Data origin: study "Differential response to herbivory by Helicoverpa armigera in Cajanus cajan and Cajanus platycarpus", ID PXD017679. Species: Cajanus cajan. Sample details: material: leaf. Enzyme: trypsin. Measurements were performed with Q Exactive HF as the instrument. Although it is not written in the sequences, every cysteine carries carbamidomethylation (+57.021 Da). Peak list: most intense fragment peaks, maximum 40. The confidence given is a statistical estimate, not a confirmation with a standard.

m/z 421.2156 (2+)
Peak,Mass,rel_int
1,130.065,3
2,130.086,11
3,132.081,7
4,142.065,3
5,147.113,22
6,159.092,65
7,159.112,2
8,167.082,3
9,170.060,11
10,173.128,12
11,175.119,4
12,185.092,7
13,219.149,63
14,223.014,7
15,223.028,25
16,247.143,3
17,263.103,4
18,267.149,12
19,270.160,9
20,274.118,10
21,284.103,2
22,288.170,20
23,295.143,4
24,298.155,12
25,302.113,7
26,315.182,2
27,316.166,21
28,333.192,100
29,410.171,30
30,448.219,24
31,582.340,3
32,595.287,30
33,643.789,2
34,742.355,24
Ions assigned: {"y1": 175.119, "a2": 219.149, "b2": 247.143, "int(FD)": 263.103, "int(FF-CO)": 267.149, "int(FF)": 295.143, "y3-H2O": 315.182, "y3-NH3": 316.166, "y3": 333.192, "int(FFD)": 410.171, "y4": 448.219, "y5": 595.287, "y6": 742.355}
Peptide call: VFFDASR 98%
PTMs: none; Calculated monoisotopic mass: 840.4130 Da; Explained intensity: 57%; Bonds covered: 5 of 6; Taxon: Cajanus cajan; Neutral mass: 840.417 Da